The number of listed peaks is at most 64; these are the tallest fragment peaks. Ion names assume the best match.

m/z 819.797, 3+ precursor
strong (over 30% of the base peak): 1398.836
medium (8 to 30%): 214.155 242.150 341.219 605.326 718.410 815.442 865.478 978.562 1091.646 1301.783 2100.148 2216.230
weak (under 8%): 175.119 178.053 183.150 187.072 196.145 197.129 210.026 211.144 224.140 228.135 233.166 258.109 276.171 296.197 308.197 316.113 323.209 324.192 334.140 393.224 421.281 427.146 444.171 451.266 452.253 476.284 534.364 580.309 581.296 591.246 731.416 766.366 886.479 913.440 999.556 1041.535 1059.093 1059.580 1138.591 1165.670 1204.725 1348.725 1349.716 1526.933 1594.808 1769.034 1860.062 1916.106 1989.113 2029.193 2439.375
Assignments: 175.12 -> y1, 183.15 -> internal-PI-CO, 187.07 -> internal-EG, 211.14 -> internal-PI, 214.16 -> a2, 224.14 -> b2-H2O, 228.14 -> internal-VQ, 242.15 -> b2, 258.11 -> internal-QE, 276.17 -> internal-FK, 308.20 -> internal-PPI, 316.11 -> internal-EGE, 323.21 -> b3-H2O, 324.19 -> b3-NH3, 334.14 -> internal-GEF, 341.22 -> b3, 421.28 -> internal-PPII, 444.17 -> internal-QEGE, 451.27 -> b4-H2O, 452.25 -> b4-NH3, 476.28 -> y4, 534.36 -> internal-PPIII, 580.31 -> b5-H2O, 581.30 -> b5-NH3, 605.33 -> y5, 718.41 -> y6, 731.42 -> b13-H2O++, 865.48 -> y7, 913.44 -> b8-H2O, 978.56 -> y8, 1041.54 -> b9-H2O, 1059.09 -> y18++, 1091.65 -> y9, 1138.59 -> b10-H2O, 1204.73 -> y10, 1301.78 -> y11, 1348.73 -> b12-H2O, 1349.72 -> b12-NH3, 1398.84 -> y12, 1526.93 -> y13, 1860.06 -> y16, 1989.11 -> y17, 2100.15 -> y18-NH3, 2216.23 -> y19
ID: QLVQEGEFKPPIIIFLESITR
Reliability: near certain
Modified residues: none
Chemical formula: C115H185N27O32
Theoretical neutral mass: 2456.3679 Da
Intensity explained: 84%
Bonds covered: 15 of 20
Species: Saccharomyces cerevisiae
Neutral mass: 2456.369 Da
Residues the ladder does not order: Q1-L2, G6-F8, S18-T20

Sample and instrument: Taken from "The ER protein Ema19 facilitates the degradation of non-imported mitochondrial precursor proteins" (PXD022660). Species in the dataset: Chlamydomonas reinhardtii and Saccharomyces cerevisiae. enzyme=trypsin. Measured on Q Exactive HF. The software merged each recognised isotope cluster into one peak at charge 1.